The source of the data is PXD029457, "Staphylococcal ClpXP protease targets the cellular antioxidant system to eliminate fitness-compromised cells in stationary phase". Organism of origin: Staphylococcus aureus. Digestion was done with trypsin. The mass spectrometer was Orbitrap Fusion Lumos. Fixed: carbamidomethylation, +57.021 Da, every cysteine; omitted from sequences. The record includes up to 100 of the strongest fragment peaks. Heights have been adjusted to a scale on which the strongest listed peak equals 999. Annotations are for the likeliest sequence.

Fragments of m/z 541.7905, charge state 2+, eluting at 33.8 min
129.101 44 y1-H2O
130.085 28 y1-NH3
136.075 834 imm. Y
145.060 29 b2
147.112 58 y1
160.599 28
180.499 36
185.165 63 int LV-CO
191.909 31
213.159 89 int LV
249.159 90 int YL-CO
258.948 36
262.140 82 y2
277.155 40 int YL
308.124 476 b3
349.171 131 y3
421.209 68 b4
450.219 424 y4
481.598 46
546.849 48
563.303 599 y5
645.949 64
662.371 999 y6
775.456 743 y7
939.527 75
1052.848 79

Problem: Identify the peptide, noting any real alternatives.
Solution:
* SGYLVITSDK | 0.99

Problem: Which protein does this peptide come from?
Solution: ATP synthase gamma chain (atpG, Q99SF4), residues 76 to 85.